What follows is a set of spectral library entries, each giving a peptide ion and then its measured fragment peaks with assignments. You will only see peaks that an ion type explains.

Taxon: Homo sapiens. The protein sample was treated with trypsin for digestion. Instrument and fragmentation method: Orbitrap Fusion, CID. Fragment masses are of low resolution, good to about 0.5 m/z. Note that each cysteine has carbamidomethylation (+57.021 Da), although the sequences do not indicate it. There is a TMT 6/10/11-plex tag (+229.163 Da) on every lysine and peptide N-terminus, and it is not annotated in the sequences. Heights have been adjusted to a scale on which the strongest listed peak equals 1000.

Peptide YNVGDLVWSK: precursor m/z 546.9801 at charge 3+
159.17	17 <imm(W)>
325.24	184 <y3^2>
376.22	257 <y1>
377.23	70 <y1 iso1>
446.41	292 <b6^2>
463.35	289 <y2>
464.32	38 <y2 iso1>
495.89	1000 <b7^2>
589.09	369 <b8^2>
631.31	62 <y3-H2O>
632.47	445 <b9^2>
778.41	46 <b5>
891.47	183 <b6>
Confidence in the match: high

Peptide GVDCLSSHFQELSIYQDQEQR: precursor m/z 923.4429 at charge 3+
501.33	139 <b3>
543.50	329 <b8^2>
560.27	163 <y4>
617.04	259 <b9^2>
675.20	123 <y5>
681.06	413 <b10^2>
745.77	1000 <b11^2>
802.30	477 <b12^2>
845.85	285 <b13^2>
901.80	165 <b14^2 or y14-H2O^2>
948.20	137 <b7 or y7-H2O>
966.15	507 <y7>
1047.71	146 <b16^2>
1079.20	151 <y8>
1105.20	276 <b17^2>
1134.56	138 <y18^2>
1166.28	418 <y9>
1167.26	371 <y9 iso1>
1233.70	192 <b19^2>
1279.38	200 <y10>
1280.37	141 <y10 iso1>
1297.90	155 <b20^2>
1408.59	131 <y11>
Confidence in the match: high

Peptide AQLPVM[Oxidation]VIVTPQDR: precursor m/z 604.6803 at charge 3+
443.40	403 <b6^2>
492.90	733 <b7^2>
515.26	236 <y4>
537.97	117 <y9^2>
542.38	110 <b3>
549.44	1000 <b8^2>
616.26	348 <y5>
617.36	52 <y5 iso1>
649.60	335 <b10^2>
715.27	428 <y6>
716.37	100 <y6 iso1>
738.30	103 <b5>
828.24	131 <y7>
885.30	82 <b6>
927.30	59 <y8>
984.29	73 <b7>
Confidence in the match: high